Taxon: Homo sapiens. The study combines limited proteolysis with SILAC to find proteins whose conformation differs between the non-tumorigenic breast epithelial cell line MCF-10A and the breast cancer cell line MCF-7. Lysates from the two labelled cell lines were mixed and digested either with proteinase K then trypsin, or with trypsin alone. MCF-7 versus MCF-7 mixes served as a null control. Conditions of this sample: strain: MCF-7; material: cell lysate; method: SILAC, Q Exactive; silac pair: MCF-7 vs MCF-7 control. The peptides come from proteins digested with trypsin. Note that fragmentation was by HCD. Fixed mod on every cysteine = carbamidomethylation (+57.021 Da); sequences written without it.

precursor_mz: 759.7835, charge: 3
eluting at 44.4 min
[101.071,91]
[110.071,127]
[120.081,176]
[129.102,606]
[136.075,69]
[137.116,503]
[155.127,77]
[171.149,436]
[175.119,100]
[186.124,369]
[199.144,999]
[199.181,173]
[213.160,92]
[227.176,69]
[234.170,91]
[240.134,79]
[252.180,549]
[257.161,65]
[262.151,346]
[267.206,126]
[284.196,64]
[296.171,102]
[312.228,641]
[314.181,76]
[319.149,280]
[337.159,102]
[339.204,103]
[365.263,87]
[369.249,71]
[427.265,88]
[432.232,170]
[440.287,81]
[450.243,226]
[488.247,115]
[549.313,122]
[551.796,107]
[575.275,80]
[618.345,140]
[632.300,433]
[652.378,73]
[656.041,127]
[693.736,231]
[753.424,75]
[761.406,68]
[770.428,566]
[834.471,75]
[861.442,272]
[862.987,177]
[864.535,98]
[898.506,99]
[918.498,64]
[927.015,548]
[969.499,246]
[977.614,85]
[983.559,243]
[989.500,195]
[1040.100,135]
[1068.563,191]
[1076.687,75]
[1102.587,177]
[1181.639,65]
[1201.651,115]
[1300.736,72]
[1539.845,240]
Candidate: VVIIGAGKPAAVVLQTKGSPESR, 0.99
Chemical formula: C101H177N29O30
Theoretical neutral mass: 2276.3216 Da
Error: +3.1 ppm
Share of listed intensity explained: 63%
Cleavages seen: 17 of 22
Protein: Neutral alpha-glucosidase AB (GANAB, Q14697)
Neutral mass: 2276.329 Da
Residues the ladder does not order: P9-A11, T16-K17, P20-E21
Ions assigned:
[101.071,91] (Q immonium)
[110.071,127] (unknown)
[120.081,176] (unknown)
[129.102,606] (unknown)
[136.075,69] (unknown)
[137.116,503] (unknown)
[155.127,77] (unknown)
[171.149,436] (a(2))
[175.119,100] (y(1))
[186.124,369] (internal GK)
[199.144,999] (b(2))
[199.181,173] (internal II-CO)
[213.160,92] (internal VI)
[227.176,69] (internal II)
[234.170,91] (unknown)
[240.134,79] (internal PAA)
[252.180,549] (unknown)
[257.161,65] (internal AGK)
[262.151,346] (y(2))
[267.206,126] (unknown)
[284.196,64] (internal IIG)
[296.171,102] (unknown)
[312.228,641] (b(3))
[314.181,76] (internal GAGK)
[319.149,280] (unknown)
[337.159,102] (unknown)
[339.204,103] (internal PAAV)
[365.263,87] (unknown)
[369.249,71] (unknown)
[427.265,88] (unknown)
[432.232,170] (unknown)
[440.287,81] (internal VVLQ)
[450.243,226] (unknown)
[488.247,115] (y(4))
[549.313,122] (unknown)
[551.796,107] (y(10)^2+)
[575.275,80] (y(5))
[618.345,140] (unknown)
[632.300,433] (y(6))
[652.378,73] (unknown)
[656.041,127] (y(20)^3+)
[693.736,231] (y(21)^3+)
[753.424,75] (unknown)
[761.406,68] (unknown)
[770.428,566] (y(15)^2+)
[834.471,75] (y(16)^2+)
[861.442,272] (y(8))
[862.987,177] (y(17)^2+)
[864.535,98] (unknown)
[898.506,99] (y(18)^2+)
[918.498,64] (y(19)-NH3^2+)
[927.015,548] (y(19)^2+)
[969.499,246] (unknown)
[977.614,85] (b(11))
[983.559,243] (y(20)^2+)
[989.500,195] (y(9))
[1040.100,135] (y(21)^2+)
[1068.563,191] (unknown)
[1076.687,75] (b(12))
[1102.587,177] (y(10))
[1181.639,65] (unknown)
[1201.651,115] (y(11))
[1300.736,72] (unknown)
[1539.845,240] (y(15))